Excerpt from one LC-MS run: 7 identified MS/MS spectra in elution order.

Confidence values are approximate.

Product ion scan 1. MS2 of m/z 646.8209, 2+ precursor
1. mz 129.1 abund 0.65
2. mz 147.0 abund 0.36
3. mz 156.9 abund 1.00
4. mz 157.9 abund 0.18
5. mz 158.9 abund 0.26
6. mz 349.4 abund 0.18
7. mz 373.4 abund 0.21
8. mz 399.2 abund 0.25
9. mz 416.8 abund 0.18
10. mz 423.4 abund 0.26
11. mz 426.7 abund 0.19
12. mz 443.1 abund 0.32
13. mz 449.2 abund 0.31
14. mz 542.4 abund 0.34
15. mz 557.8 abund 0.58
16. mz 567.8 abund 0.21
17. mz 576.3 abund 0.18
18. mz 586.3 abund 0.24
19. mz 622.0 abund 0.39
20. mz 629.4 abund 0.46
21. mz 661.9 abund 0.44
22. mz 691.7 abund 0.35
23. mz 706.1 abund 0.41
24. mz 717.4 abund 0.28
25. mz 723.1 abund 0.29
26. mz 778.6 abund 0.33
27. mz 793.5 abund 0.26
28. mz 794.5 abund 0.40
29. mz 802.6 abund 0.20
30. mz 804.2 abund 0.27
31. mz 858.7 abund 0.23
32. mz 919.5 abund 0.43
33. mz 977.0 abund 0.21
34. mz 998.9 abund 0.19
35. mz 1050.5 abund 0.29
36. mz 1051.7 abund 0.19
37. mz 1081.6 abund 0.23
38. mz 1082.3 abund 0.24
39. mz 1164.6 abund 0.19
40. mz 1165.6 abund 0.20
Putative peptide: KNMEVDVQAMK
ID confidence: probable
Could also be: nothing close
Calculated mass: 1291.6264 Da | Share of listed intensity explained: 25% | Measured neutral mass: 1291.627 Da | Order taken from the database: E4-V5, V7-Q8, A9-M10
Annotated peaks: {"y1": 147.0, "y3": 349.4, "y5": 576.3, "y6": 691.7, "y8": 919.5, "y9": 1050.5, "y10": 1164.6, "b6": 717.4, "y1-H2O": 129.1, "y9 M+1": 1051.7}

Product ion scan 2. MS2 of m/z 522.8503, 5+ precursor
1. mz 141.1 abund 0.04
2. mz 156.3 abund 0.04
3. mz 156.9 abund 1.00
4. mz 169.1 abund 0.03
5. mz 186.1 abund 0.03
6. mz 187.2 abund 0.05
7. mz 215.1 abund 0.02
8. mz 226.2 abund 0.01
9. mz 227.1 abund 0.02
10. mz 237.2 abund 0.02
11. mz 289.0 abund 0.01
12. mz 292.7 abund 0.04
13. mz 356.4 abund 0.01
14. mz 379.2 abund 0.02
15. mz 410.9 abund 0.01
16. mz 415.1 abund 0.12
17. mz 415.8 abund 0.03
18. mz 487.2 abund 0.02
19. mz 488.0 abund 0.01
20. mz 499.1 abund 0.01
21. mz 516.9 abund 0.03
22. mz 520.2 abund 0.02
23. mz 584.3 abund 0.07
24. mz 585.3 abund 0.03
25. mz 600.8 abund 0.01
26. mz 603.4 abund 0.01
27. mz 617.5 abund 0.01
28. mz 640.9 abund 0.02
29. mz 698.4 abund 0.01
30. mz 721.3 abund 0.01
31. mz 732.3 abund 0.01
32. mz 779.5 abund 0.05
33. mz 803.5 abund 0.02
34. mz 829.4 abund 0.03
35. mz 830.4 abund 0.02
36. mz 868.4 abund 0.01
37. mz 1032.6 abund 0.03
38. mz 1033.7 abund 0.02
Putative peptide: ANPEVHNYQPQYHPDVHPSQPR
ID confidence: probable
Could also be: nothing close
Calculated mass: 2609.2160 Da | Share of listed intensity explained: 69% | Measured neutral mass: 2609.215 Da | Order taken from the database: A1-N2, P3-Q9, P10-H13, P14-H17, S19-R22
Annotated peaks: {"y4": 487.2, "y5": 584.3, "y5++": 292.7, "y9": 1032.6, "y9++": 516.9, "y13++": 779.5, "y13+++": 520.2, "b2": 186.1, "y1-H2O": 156.9, "b2-NH3": 169.1, "b14-H2O++": 829.4, "y9 M+1": 1033.7}

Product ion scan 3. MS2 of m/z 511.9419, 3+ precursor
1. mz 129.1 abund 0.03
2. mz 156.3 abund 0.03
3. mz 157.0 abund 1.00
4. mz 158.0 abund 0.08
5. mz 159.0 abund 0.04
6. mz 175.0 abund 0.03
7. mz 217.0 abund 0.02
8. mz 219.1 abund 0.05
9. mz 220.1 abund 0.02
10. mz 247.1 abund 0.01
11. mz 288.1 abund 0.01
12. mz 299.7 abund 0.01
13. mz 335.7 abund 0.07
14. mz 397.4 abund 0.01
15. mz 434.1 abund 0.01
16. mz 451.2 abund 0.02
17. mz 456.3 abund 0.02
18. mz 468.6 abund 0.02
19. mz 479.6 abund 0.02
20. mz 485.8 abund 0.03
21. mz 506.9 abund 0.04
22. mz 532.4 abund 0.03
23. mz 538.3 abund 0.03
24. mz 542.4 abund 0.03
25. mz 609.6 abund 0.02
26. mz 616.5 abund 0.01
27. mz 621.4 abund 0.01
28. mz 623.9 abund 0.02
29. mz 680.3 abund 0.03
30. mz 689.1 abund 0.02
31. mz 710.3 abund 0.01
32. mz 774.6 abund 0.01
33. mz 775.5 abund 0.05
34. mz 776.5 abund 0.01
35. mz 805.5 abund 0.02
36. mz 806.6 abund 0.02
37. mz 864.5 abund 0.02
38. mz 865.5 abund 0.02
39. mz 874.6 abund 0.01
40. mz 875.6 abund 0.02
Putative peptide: RERLDGENIYIR
ID confidence: secure
Could also be: nothing close
Calculated mass: 1532.8059 Da | Share of listed intensity explained: 61% | Measured neutral mass: 1532.804 Da | Order taken from the database: R1-D5, G6-N8, Y10-I11
Annotated peaks: {"y1": 175.0, "y3": 451.2, "b5++": 335.7, "b8++": 485.8, "b9++": 542.4, "y1-H2O": 157.0, "a1": 129.1}

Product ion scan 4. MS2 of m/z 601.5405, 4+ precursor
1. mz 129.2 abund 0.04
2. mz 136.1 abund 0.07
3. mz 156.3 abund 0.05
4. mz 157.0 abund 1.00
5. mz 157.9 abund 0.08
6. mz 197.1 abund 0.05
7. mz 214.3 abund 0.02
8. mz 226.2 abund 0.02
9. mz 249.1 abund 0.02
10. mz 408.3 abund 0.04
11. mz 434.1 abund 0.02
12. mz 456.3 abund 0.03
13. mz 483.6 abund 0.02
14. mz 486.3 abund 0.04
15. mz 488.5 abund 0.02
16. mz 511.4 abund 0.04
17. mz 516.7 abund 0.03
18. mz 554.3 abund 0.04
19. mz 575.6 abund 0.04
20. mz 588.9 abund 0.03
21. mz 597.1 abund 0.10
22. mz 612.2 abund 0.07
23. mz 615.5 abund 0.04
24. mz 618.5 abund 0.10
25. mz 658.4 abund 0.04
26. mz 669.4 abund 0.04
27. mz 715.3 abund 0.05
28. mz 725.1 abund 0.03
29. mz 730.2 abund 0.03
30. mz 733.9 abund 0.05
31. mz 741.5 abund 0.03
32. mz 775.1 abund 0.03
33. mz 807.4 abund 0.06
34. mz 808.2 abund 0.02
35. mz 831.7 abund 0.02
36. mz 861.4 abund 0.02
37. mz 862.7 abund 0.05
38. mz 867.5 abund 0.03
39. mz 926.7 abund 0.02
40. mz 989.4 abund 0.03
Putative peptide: QLEYQQFEDDKLSQRSSSSK
ID confidence: probable
Could also be: nothing close
Calculated mass: 2402.1350 Da | Share of listed intensity explained: 22% | Measured neutral mass: 2402.133 Da | Order taken from the database: Q1-Q6, K11-S16, S17-K20
Annotated peaks: {"y4": 408.3, "y10++": 554.3, "y12++": 669.4, "y13++": 733.9, "y14++": 807.4, "y1-H2O": 129.2, "a2": 214.3, "y16-NH3+++ or y16-H2O+++": 618.5, "p-H2O++++": 597.1, "Imm-Y": 136.1}

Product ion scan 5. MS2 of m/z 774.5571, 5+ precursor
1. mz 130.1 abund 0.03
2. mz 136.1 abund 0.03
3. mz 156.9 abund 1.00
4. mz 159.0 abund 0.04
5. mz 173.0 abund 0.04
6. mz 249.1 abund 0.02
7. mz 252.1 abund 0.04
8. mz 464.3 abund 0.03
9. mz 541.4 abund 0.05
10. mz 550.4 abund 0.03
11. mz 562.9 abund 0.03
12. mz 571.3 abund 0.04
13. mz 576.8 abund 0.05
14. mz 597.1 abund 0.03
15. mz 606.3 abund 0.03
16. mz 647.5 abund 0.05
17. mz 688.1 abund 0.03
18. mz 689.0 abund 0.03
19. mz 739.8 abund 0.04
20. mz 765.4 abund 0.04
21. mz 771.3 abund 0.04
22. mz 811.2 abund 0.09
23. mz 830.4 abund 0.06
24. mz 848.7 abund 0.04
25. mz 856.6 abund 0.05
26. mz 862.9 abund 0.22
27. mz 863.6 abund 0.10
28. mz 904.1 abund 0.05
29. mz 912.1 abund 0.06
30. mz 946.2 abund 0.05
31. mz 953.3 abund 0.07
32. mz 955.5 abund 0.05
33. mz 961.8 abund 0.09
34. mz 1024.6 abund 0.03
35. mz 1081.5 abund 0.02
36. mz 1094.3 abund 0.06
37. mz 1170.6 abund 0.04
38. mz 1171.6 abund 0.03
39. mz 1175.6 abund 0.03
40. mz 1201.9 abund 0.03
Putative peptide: DRWDEAGPATALPSSAGPGQGHEADGQWATSEFREGK
ID confidence: probable
Could also be: nothing close
Calculated mass: 3867.7473 Da | Share of listed intensity explained: 23% | Measured neutral mass: 3867.749 Da | Order taken from the database: D1-G7, A9-T10, P13-S14, S15-G17, P18-W28, A29-S31, E32-K37
Annotated peaks: {"y6": 765.4, "y9": 1024.6, "y20++": 1094.3, "y23++": 1201.9, "y25+++": 862.9, "b7": 830.4, "b8++": 464.3, "b10++": 550.4, "b11": 1170.6, "y1-NH3": 130.1, "b10-H2O": 1081.5, "Imm-W": 159.0, "b11 M+1": 1171.6}

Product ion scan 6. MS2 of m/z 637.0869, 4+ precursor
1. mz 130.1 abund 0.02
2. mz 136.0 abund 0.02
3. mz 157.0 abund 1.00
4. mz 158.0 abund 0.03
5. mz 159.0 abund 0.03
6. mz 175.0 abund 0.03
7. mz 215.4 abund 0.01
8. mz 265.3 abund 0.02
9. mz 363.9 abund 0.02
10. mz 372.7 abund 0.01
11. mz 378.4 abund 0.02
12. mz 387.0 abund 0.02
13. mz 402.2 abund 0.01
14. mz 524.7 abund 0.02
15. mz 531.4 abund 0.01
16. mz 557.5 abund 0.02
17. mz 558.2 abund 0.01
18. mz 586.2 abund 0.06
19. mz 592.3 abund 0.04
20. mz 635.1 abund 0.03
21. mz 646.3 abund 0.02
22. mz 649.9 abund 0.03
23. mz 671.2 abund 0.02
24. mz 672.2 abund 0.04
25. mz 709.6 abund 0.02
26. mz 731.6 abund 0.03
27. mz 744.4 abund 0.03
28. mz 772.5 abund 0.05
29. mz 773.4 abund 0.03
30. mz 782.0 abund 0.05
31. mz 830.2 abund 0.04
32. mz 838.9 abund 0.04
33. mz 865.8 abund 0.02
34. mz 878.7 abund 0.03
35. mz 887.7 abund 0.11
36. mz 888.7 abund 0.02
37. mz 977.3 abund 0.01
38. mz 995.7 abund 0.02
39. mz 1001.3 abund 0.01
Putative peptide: TRWLNTPNTYLRVNVADEVQR
ID confidence: secure
Could also be: nothing close
Calculated mass: 2544.3197 Da | Share of listed intensity explained: 72% | Measured neutral mass: 2544.318 Da | Order taken from the database: T1-N5, L11-A16, D17-Q20
Annotated peaks: {"y1": 175.0, "y5": 646.3, "y11++": 649.9, "y12++": 731.6, "y13++": 782.0, "y14++": 838.9, "y15++": 887.7, "b5": 671.2, "b6": 772.5, "y1-H2O": 157.0, "a6": 744.4, "Imm-Y": 136.0, "Imm-W": 159.0, "b6 M+1": 773.4}

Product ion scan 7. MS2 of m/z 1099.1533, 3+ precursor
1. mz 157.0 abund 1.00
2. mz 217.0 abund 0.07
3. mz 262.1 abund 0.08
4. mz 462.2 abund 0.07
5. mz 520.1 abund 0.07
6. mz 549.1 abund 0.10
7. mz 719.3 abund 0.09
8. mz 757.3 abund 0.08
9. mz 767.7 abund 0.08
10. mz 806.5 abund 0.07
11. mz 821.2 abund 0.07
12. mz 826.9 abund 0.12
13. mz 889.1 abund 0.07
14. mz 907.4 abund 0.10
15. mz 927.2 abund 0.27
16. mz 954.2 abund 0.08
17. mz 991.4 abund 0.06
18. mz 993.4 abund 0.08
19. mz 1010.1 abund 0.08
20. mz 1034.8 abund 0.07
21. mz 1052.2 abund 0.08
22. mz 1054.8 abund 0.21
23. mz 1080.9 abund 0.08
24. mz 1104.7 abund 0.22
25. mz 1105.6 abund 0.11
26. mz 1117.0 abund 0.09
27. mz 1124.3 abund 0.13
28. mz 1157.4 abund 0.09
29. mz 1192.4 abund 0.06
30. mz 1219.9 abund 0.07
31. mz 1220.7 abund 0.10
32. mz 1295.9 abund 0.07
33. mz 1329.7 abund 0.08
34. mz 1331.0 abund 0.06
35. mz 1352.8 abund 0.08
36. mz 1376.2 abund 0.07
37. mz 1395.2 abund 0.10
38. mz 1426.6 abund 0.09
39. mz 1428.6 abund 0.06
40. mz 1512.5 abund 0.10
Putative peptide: LMYDNTSEVTGKEDSIMEEESTSAVSEASR
ID confidence: probable
Could also be: nothing close
Calculated mass: 3294.4392 Da | Share of listed intensity explained: 40% | Measured neutral mass: 3294.438 Da | Order taken from the database: L1-E8, V9-I16, M17-S21, A24-V25, E27-A28, S29-R30
Annotated peaks: {"y2": 262.1, "y4": 462.2, "y5": 549.1, "y7": 719.3, "y8": 806.5, "y9": 907.4, "y14": 1512.5, "b8": 954.2, "y1-H2O": 157.0, "b15-H2O++": 826.9, "a2": 217.0}

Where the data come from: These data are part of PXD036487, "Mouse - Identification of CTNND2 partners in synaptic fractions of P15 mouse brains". This one is from Mus musculus. The study seeks binding partners of the synaptic protein CTNND2 (delta-catenin) in developing synapses. Synaptic membrane fractions from postnatal day 15 mouse brains were immunoprecipitated with an anti-CTNND2 antibody or control rabbit IgG, and the bound proteins were identified by LC-MS/MS. Experimental condition: strain: Swiss; material: brain synaptic membrane fraction; time: postnatal day 15. Proteins were cut into peptides with trypsin. Acquisition: HCD on Orbitrap Fusion. Fragment m/z values are accurate only to about 0.5.